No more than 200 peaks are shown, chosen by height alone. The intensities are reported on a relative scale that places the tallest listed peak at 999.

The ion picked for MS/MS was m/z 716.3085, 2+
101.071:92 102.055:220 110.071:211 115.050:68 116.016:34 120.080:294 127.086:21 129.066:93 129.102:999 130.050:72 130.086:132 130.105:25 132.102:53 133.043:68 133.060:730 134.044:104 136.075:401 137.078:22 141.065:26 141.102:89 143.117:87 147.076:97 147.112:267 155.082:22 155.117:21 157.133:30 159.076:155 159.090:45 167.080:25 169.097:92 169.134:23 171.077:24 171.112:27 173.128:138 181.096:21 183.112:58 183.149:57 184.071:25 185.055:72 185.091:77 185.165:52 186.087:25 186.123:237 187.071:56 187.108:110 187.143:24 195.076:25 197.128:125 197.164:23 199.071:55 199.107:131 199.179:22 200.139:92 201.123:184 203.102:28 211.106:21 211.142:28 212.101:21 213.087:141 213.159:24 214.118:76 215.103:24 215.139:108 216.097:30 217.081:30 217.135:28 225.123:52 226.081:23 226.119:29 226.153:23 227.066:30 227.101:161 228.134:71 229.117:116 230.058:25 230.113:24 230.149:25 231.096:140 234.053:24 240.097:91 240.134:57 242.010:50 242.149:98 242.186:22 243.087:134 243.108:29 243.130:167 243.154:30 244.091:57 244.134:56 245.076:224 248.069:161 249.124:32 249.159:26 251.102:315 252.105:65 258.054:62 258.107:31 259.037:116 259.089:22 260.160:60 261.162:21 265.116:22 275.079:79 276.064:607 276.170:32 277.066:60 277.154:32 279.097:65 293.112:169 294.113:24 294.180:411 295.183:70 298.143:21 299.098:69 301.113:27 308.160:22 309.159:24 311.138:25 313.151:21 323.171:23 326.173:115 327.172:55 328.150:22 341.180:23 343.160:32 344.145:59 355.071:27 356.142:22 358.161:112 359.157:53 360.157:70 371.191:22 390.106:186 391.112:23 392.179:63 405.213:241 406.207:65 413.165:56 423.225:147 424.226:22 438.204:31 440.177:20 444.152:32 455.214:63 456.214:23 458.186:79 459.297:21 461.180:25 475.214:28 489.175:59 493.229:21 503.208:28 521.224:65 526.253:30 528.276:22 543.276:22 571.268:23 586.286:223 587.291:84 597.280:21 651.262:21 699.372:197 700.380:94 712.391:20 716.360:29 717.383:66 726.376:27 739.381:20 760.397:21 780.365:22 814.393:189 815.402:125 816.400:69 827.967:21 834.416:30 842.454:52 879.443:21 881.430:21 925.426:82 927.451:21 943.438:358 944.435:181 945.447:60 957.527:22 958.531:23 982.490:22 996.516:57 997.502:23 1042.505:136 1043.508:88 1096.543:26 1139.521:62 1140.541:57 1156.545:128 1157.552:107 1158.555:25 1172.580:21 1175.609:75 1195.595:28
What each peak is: y1+ +K (147.11), y2+ +F (294.18), y3+ +E (423.23), y4+ +Y (586.29), y5+ +L (699.37), y6+ +D (814.39), y7+ +E (943.44), y8+ +V (1042.51), y9+ +N (1156.55), b2+ +DC[Carbamidomethyl] (276.06), b3+ +N (390.11), b4+ +V (489.18), y1-H2O+ (129.10), y1-NH3+ (130.09), y2-H2O+ (276.17), y2-NH3+ (277.15), y3-H2O+ (405.21), y5-H2O++ (341.18), y7-H2O+ (925.43), y9-NH3+ (1139.52), b2-H2O+ (258.05), a2+ (248.07), a4+ (461.18), internal NVE (343.16), internal VED (344.15), internal EDL (358.16), internal DLY (392.18), internal YEF (440.18), internal NVED (458.19), internal EDLY (521.22), imm. E (102.06), imm. F (120.08), imm. C(cam) (133.04), imm. Y (136.08), y1-H2O+ 13C (130.11), imm. Y 13C (137.08), b2+ 13C (277.07), y2+ 13C (295.18), b3+ 13C (391.11), y3+ 13C (424.23), y4+ 13C (587.29), y5+ 13C (700.38), y6+ 13C (815.40), y6+ 13C2 (816.40), y7+ 13C (944.44), y7+ 13C2 (945.45), y8+ 13C (1043.51), y9+ 13C (1157.55), y9+ 13C2 (1158.56)
Likeliest peptide: DC[Carbamidomethyl]NVEDLYEFK
Certainty: near certain, 99%
Elemental formula: C62H90N14O23S
Species: Bacillus subtilis
Precursor neutral mass: 1430.602 Da
Stretches of unproven order: D1-C2

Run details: The sample comes from Bacillus subtilis subsp. subtilis str. 168. Sample details: strain: 168 trp+; material: cells (intracellular proteins); extract: Lys-C digest; method: Q Exactive, HCD. Peptides were fragmented with HCD.